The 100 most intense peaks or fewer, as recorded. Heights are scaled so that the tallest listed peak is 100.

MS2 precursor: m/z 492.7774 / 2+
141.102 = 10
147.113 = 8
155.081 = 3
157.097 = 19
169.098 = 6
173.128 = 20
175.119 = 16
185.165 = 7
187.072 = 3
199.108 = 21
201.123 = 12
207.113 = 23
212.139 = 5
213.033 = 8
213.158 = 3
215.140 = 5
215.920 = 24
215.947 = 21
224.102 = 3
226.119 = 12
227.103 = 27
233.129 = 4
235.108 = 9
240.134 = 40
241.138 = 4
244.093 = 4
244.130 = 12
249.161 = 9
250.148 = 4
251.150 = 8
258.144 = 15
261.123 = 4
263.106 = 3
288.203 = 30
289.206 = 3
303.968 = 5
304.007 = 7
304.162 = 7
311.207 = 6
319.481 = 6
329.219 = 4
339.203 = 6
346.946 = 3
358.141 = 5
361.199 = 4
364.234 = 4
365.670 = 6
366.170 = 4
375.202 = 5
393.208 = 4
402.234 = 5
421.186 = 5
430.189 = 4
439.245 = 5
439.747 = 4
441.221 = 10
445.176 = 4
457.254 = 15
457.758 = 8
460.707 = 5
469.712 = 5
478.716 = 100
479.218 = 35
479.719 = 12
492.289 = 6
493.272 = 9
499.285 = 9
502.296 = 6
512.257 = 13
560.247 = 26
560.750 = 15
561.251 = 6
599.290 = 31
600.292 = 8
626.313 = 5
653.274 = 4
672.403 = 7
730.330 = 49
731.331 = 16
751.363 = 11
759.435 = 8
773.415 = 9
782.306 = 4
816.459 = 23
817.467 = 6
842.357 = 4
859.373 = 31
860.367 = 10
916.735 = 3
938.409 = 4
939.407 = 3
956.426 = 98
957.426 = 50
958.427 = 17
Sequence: APGSAVVDLR
Match confidence: 0.90
Not ruled out: -
Elemental formula: C42H73N13O14; Calculated monoisotopic mass: 983.5400 Da; Share of listed intensity explained: 13%; From protein: Bassoon presynaptic cytomatrix protein (BSN, E1BMN9); Taxon: Bos taurus; Precursor neutral mass: 983.540 Da
Assigned peaks:
141.102,a2
169.098,b2
175.119,y1
226.119,b3
288.203,y2
289.206,y2 isotope
457.254,y9 2+
457.758,y9 2+ isotope
502.296,y4
672.403,y6
759.435,y7
816.459,y8
817.467,y8 isotope

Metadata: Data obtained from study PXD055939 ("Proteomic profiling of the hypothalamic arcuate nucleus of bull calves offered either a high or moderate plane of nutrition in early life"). The sample was prepared from Bos taurus. Sample details: material: hypothalamic arcuate nucleus. The proteins underwent trypsin digestion. The mass spectrometer used was Q Exactive HF, with HCD as the fragmentation method.